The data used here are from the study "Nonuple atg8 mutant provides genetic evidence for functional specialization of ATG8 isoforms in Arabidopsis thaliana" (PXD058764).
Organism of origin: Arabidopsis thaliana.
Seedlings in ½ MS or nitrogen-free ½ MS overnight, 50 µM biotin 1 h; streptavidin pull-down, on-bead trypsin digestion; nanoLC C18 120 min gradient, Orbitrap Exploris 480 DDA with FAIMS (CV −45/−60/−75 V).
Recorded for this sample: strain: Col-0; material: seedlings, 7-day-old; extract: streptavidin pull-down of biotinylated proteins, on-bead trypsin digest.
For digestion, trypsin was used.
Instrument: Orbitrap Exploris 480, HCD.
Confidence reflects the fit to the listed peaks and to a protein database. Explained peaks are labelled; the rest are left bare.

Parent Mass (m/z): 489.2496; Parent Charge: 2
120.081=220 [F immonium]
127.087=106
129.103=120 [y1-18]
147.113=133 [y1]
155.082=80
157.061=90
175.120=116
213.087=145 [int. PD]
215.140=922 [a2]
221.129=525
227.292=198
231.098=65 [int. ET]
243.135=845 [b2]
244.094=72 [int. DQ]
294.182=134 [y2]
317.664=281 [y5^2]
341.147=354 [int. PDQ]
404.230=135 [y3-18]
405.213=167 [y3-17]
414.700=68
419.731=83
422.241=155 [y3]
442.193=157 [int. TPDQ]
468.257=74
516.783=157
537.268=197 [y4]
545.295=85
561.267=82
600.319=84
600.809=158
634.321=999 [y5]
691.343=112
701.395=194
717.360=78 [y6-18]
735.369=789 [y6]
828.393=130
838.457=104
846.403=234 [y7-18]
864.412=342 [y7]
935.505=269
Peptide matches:
1. IETPDQFK (confidence 99%)
Calculated mass: 976.4866 Da
Precursor mass error: -2.0 ppm
Share of listed intensity explained: 71%
Cleavages seen: 7 of 7
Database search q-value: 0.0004
Observed mass: 976.485 Da
Residues whose order the peaks leave open: none